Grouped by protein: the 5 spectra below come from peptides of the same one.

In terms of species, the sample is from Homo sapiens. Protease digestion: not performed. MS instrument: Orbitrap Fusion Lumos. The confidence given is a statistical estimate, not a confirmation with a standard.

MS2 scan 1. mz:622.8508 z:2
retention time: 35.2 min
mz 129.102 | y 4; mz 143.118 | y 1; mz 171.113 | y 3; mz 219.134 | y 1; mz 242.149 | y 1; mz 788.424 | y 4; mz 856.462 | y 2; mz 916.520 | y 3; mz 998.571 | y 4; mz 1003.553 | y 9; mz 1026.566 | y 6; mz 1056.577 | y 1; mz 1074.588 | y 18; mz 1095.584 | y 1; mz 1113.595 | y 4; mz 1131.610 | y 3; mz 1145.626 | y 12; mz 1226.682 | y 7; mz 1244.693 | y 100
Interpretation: VAASKERNGLSL
Match probability: 0.99
Lower-ranked matches: none found
Marked peaks:
- precursor, 1244.693
- y10, 1074.588
- y11, 1145.626
- y9, 1003.553
- b10, 1026.566
- b11, 1113.595
- a10, 998.571
- y7, 788.424
- b2, 171.113
- y8, 916.520
- b8, 856.462
- a2, 143.118
- y2, 219.134
- b11-H2O, 1095.584
- y10-H2O, 1056.577
- b3, 242.149

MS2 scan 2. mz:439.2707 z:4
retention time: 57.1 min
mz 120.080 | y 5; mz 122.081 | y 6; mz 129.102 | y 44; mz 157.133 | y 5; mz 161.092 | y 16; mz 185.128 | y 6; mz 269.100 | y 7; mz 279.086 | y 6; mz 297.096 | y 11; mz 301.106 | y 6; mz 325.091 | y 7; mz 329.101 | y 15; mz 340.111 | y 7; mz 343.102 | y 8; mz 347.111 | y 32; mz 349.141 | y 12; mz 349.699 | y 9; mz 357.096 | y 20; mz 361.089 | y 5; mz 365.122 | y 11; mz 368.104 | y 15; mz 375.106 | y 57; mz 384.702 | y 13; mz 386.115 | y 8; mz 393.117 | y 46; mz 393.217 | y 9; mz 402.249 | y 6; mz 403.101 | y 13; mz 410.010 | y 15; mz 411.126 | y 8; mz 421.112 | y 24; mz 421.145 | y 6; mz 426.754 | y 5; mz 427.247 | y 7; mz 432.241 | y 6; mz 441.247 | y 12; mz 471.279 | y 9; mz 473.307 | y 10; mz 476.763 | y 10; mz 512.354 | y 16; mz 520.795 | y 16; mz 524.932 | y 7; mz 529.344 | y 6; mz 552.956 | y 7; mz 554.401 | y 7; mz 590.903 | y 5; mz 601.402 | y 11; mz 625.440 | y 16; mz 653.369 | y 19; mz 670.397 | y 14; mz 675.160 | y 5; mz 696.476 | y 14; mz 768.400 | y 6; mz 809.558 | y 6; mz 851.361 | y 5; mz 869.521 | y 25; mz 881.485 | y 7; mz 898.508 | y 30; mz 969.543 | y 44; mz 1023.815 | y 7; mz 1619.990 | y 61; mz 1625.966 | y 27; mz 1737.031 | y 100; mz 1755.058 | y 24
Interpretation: KERNGLSLAALKKALAA
Match probability: 0.99
Lower-ranked matches: none found
Marked peaks:
- b9, 969.543
- b8, 898.508
- y16, 1625.966
- b10(2+), 520.795
- y2, 161.092
- b7-NH3(2+), 384.702
- b8-NH3(2+), 441.247
- y6, 601.402
- y5, 473.307
- b9-NH3(2+), 476.763
- b7(2+), 393.217
- b6(2+), 349.699
- b8-NH3, 881.485
- b7-NH3, 768.400

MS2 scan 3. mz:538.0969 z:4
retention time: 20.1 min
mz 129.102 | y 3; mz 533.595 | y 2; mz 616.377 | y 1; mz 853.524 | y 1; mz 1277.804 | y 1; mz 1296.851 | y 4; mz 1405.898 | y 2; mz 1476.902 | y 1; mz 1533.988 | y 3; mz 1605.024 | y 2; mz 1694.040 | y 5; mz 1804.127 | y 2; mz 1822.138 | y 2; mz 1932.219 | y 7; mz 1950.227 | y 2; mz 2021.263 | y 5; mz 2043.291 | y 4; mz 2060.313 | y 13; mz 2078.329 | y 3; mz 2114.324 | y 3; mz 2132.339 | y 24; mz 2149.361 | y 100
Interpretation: KAKKPAGATPKKAKKAAGAKKA
Match probability: 0.99
Lower-ranked matches: none found
Marked peaks:
- precursor, 2149.361
- b21, 2060.313
- b20, 1932.219
- y18, 1694.040
- y21, 2021.263
- b21-NH3, 2043.291
- y13, 1296.851
- b15, 1533.988
- y20, 1950.227
- b14, 1405.898
- y19, 1822.138
- b19, 1804.127
- precursor-H2O(4+), 533.595
- b16, 1605.024
- y7, 616.377
- b13, 1277.804
- b9, 853.524

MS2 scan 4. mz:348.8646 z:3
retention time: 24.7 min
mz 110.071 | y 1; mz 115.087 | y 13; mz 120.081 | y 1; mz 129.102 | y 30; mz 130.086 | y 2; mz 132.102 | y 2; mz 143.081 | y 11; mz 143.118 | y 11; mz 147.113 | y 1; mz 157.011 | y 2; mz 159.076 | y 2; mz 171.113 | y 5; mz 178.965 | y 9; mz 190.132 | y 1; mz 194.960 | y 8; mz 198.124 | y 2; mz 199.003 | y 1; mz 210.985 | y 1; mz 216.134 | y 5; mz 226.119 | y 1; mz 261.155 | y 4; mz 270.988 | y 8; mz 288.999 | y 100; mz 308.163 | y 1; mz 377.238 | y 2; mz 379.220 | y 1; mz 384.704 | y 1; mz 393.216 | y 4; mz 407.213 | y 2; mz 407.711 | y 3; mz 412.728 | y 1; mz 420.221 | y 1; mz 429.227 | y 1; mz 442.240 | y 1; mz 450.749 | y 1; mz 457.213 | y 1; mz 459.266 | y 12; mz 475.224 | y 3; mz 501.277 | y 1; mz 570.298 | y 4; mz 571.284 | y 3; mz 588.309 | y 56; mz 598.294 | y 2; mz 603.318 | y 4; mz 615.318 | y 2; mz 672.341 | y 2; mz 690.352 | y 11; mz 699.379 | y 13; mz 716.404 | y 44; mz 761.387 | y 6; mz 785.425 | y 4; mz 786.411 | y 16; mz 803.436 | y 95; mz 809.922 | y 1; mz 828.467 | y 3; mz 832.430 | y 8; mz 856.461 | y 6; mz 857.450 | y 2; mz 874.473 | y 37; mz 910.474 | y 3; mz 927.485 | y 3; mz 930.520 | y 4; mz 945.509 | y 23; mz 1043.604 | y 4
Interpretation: VAASKERNGL
Match probability: 0.99
Lower-ranked matches: none found
Marked peaks:
- y7, 803.436
- y5, 588.309
- y6, 716.404
- y8, 874.473
- y9, 945.509
- y7-NH3, 786.411
- int. AA-CO, 115.087
- y6-NH3, 699.379
- y4, 459.266
- a2, 143.118
- int. AA, 143.081
- b8, 856.461
- int. SK, 216.134
- b2, 171.113
- y7-H2O, 785.425
- y5-H2O, 570.298
- y7-H2O(2+), 393.216
- a8, 828.467
- y5-NH3, 571.284
- int. SK-H2O, 198.124
- y1, 132.102
- int. AS, 159.076
- y8-NH3, 857.450
- int. SKER, 501.277
- y8-NH3(2+), 429.227
- y4-NH3, 442.240
- int. ERNG, 457.213
- b8-NH3(2+), 420.221

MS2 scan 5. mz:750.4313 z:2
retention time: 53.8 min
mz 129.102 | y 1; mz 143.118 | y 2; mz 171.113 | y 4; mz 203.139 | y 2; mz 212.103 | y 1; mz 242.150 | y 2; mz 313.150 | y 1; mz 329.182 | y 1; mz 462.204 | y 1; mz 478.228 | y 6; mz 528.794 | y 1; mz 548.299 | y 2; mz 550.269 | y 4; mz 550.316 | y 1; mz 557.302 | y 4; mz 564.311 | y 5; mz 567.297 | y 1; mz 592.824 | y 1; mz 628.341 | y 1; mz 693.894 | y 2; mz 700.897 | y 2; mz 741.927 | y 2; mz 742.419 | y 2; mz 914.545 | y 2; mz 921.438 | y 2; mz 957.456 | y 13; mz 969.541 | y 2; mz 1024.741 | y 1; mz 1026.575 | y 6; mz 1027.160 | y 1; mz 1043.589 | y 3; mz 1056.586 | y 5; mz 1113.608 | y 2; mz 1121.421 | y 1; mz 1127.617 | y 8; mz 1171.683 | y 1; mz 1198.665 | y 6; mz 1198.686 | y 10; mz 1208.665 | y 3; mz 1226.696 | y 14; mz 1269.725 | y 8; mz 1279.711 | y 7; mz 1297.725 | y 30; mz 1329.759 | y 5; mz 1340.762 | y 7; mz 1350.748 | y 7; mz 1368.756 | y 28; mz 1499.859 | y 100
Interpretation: VAASKERNGLSLAAL
Match probability: 0.99
Lower-ranked matches: none found
Marked peaks:
- precursor, 1499.859
- b13, 1297.725
- b14, 1368.756
- b12, 1226.696
- a12, 1198.686
- a13, 1269.725
- b14-H2O, 1350.748
- b13-H2O, 1279.711
- a14, 1340.762
- b10, 1026.575
- y13, 1329.759
- b2, 171.113
- b11(2+), 557.302
- y10, 1043.589
- b12-H2O, 1208.665
- a2, 143.118
- b3, 242.150
- y9, 914.545
- y2, 203.139
- precursor-NH3(2+), 741.927
- y14(2+), 700.897
- b7, 742.419
- b11, 1113.608
- b11-H2O(2+), 548.299
- b4, 329.182
- y11, 1171.683

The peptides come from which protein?
Histone H1.5 (H1-5, P16401).

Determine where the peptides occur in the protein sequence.
VAASKERNGL (51-60), VAASKERNGLSL (51-62), VAASKERNGLSLAAL (51-65), KERNGLSLAALKKALAA (55-71), KAKKPAGATPKKAKKAAGAKKA (130-151).

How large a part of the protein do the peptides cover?
19% coverage, from 43 of 226 residues.